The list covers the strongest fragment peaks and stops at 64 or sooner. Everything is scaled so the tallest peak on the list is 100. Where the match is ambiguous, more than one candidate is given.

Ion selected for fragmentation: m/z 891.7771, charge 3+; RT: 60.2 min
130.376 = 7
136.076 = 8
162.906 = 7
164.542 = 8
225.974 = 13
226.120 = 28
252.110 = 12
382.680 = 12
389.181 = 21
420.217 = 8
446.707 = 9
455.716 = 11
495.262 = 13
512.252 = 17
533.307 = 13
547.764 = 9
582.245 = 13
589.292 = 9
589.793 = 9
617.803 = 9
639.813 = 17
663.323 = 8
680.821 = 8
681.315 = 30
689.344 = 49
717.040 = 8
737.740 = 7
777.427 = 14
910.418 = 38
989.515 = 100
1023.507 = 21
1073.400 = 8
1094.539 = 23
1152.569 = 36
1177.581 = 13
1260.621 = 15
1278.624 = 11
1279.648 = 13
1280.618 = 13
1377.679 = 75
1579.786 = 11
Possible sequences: {"[Carbamidomethyl]-GHSGWVTQIATTPQYPDMILSASR": "tentative", "GH[Carbamidomethyl]SGWVTQIATTPQYPDMILSASR": "speculative"}
Localization is not certain.
Observed mass: 2672.309 Da
Peaks accounted for, taking the likeliest candidate: 136.076 Imm-Y; 226.120 int PQ; 252.110 b2; 382.680 b7-H2O²⁺; 389.181 int PQY; 420.217 y4; 446.707 b8-H2O²⁺; 455.716 b8²⁺; 495.262 y9²⁺; 512.252 b9²⁺; 533.307 y5; 547.764 b10²⁺; 582.245 b5; 589.292 b11-H2O²⁺; 589.793 b11-NH3²⁺; 639.813 b12-H2O²⁺; 680.821 y12-NH3²⁺; 681.315 b6; 689.344 y12²⁺; 777.427 y7; 910.418 b8; 989.515 y9; 1023.507 b9; 1094.539 b10; 1152.569 y10; 1177.581 b11-H2O; 1278.624 b12-H2O; 1280.618 y11; 1377.679 y12; 1579.786 y14

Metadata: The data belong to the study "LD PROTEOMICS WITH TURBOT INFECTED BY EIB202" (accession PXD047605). Species of origin: Scophthalmus maximus. Conditions of this sample: material: liver lipid droplets; time: 48 hours post-injection; treatment: PBS injection (control). Proteins were cut into peptides with trypsin. Spectra were recorded on Q Exactive HF using HCD fragmentation.